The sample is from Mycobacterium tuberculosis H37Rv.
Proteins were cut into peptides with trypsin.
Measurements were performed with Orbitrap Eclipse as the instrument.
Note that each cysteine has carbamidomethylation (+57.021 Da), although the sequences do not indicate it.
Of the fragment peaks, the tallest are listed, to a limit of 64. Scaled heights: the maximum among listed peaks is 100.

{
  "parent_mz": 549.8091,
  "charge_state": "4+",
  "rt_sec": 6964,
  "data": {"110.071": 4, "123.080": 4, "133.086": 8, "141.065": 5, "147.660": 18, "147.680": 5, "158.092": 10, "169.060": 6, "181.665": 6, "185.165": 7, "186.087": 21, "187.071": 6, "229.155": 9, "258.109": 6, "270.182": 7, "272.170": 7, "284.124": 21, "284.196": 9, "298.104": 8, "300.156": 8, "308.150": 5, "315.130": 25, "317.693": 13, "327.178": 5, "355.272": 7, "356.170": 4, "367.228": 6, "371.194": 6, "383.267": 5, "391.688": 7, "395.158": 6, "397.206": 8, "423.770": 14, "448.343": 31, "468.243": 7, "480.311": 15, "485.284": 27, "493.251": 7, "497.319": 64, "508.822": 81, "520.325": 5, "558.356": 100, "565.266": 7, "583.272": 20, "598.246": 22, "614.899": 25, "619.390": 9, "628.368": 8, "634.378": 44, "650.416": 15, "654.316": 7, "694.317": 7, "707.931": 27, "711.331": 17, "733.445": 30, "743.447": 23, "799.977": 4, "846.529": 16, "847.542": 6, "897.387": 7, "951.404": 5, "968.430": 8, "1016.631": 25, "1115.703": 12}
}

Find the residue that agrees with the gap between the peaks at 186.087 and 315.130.
That is a gap of 129.043, so it matches glutamate (E) (residue mass 129.043).

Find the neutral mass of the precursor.
M = (m/z − 1.00728) × 4 = 2195.207 Da.

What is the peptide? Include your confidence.
NAEPADIADAIVGLIVHPKPR
How sure: confident

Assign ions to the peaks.
110.071 imm(H), 158.092 a2, 169.060 b2-NH3, 186.087 b2, 187.071 internal-AD, 258.109 internal-ADA, 270.182 internal-IVG, 272.170 y2, 284.124 internal-PAD, 284.196 internal-AIV, 298.104 b3-NH3, 300.156 internal-ADI, 315.130 b3, 317.693 y5++, 367.228 y6++, 371.194 internal-ADIA, 383.267 internal-IVGL, 395.158 b4-NH3, 397.206 internal-PADI, 423.770 y7++, 468.243 internal-PADIA, 480.311 y8++, 497.319 y4, 508.822 y9++, 558.356 y10++, 583.272 internal-PADIAD, 598.246 b6, 614.899 y11++, 634.378 y5, 650.416 y12++, 707.931 y13++, 711.331 b7, 733.445 y6, 743.447 y14++, 846.529 y7, 897.387 b9, 951.404 b10-NH3, 968.430 b10, 1016.631 y9, 1115.703 y10

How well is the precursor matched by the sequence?
The error is +0.5 ppm, given a calculated m/z of 549.8088.